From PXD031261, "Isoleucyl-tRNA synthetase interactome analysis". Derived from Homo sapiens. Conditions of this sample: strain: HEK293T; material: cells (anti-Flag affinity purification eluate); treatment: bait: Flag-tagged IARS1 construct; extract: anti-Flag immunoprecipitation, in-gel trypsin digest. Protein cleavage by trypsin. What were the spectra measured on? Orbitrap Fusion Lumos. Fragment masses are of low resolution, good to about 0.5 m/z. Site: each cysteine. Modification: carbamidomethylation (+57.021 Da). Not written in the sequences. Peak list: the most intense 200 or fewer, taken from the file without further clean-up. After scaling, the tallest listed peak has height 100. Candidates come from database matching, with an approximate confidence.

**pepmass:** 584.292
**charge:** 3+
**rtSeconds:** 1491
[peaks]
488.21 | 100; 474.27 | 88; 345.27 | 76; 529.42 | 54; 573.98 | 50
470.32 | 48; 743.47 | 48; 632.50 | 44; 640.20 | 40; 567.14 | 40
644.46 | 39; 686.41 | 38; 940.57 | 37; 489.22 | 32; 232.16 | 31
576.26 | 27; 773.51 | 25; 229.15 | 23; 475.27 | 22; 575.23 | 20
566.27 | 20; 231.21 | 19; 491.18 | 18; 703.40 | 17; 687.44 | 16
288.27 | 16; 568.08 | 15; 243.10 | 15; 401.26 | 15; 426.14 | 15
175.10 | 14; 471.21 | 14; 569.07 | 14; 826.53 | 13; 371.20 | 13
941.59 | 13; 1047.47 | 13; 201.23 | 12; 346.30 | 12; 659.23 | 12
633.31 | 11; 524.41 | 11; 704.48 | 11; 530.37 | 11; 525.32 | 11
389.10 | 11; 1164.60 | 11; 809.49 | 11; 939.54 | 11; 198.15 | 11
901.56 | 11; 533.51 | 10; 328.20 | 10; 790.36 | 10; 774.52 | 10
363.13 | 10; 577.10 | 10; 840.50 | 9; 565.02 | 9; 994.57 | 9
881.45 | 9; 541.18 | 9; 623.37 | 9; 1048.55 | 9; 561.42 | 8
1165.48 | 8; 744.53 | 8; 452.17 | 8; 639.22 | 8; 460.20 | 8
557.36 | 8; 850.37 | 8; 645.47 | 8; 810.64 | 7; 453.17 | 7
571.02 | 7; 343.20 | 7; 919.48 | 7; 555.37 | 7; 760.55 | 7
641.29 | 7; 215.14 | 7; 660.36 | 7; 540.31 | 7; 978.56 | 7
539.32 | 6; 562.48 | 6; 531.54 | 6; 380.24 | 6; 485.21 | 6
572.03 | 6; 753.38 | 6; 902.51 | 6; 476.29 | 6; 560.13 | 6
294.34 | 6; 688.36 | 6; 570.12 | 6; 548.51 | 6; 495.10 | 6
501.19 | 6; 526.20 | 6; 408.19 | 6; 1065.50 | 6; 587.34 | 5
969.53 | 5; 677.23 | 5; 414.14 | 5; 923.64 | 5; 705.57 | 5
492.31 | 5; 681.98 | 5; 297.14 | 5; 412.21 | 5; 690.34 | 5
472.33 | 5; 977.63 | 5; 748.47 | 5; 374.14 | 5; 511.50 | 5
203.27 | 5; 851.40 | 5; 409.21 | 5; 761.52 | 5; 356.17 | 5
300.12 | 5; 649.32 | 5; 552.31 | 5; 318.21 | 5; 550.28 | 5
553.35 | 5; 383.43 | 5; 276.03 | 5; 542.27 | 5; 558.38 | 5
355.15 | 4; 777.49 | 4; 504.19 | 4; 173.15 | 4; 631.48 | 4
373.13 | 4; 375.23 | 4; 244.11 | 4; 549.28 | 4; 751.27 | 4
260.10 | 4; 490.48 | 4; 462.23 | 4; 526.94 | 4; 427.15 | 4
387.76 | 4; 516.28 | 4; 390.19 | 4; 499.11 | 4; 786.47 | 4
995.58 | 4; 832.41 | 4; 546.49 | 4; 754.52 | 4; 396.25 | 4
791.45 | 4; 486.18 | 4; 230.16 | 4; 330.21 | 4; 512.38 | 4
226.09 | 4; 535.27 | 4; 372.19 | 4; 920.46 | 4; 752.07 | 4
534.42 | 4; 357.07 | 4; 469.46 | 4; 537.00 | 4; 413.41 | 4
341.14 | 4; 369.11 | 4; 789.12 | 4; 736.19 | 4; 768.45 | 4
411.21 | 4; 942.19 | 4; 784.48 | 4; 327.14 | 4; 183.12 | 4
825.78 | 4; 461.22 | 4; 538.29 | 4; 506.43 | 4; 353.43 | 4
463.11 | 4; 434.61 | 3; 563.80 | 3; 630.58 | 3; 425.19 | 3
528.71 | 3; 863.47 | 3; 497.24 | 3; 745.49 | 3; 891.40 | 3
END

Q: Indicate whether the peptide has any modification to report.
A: Yes. To be listed: oxidation on M8.

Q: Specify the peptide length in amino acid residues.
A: Length: 16 residues.

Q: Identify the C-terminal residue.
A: R = arginine.

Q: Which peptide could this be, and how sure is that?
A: TESAVSQM[Oxidation]QSVIELGR (very strong)

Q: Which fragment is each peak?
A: y1 = 175.10 | y2 = 232.16 | y3 = 345.27 | y4 = 474.27 | y5 = 587.34 | y6 = 686.41 | y7 = 773.51 | y8 = 901.56 | y11++ = 632.50 | b2 = 231.21 | b3 = 318.21 | b4 = 389.10 | b5 = 488.21 | b6 = 575.23 | b7 = 703.40 | b8 = 850.37 | b10 = 1065.50 | b10++ = 533.51 | b11 = 1164.60 | y3-NH3 = 328.20 | b4-H2O = 371.20 | b5-H2O = 470.32 | b10-H2O = 1047.47 | b11-H2O++ = 573.98 | b4-H2O 13C = 372.19 | b4 13C = 390.19 | b5-H2O 13C = 471.21 | y4 13C = 475.27 | b5 13C = 489.22 | y6 13C = 687.44 | y7 13C = 774.52 | b8 13C = 851.40 | y8 13C = 902.51 | b11 13C = 1165.48

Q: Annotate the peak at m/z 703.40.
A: m/z 703.40: b7, the first 7 residues (TESAVSQ), charge 1+.

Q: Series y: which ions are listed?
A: y1, y2, y3, y4, y5, y6, y7, y8 and y11.

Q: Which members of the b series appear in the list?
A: b2, b3, b4, b5, b6, b7, b8, b10 and b11.

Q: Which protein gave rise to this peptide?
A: Isoleucine--tRNA ligase, cytoplasmic (IARS1, P41252), residues 818 to 833.